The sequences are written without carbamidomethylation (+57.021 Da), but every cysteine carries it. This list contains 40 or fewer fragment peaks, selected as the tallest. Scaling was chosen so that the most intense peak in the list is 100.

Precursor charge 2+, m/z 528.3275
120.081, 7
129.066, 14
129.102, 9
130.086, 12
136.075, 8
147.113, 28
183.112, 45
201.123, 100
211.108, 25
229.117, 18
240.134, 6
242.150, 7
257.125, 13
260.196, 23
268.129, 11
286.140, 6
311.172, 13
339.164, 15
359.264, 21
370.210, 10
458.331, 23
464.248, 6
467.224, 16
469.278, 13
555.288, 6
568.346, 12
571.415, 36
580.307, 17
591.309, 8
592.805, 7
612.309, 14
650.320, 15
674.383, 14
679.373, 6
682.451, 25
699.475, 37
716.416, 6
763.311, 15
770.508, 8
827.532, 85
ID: EVGAQLVVIK
Chance of being right: 99%
PTMs: none
Molecular formula: C48H86N12O14
Theoretical neutral mass: 1054.6386 Da
Mass error: +1.7 ppm
Intensity explained: 74%
Species: Homo sapiens
Observed mass: 1054.640 Da
What each peak is: 147.113 (y1); 260.196 (y2); 359.264 (y3); 458.331 (y4); 571.415 (y5); 699.475 (y6); 770.508 (y7); 827.532 (y8); 229.117 (b2); 286.140 (b3); 129.102 (y1-H2O); 130.086 (y1-NH3); 682.451 (y6-NH3); 211.108 (b2-H2O); 268.129 (b3-H2O); 339.164 (b4-H2O); 467.224 (b5-H2O); 580.307 (b6-H2O); 679.373 (b7-H2O); 201.123 (a2); 129.066 (int(GA)); 242.150 (int(QL)); 257.125 (int(GAQ)); 370.210 (int(GAQL))

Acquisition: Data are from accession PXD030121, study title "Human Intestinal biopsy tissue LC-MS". The sample was taken from Homo sapiens. The sample: material: colon biopsy tissue; clinical group: severe ulcerative colitis; treatment: none (no infliximab history). Cleaved with trypsin. The instrument in this experiment was Orbitrap Exploris 480; ions were fragmented by HCD.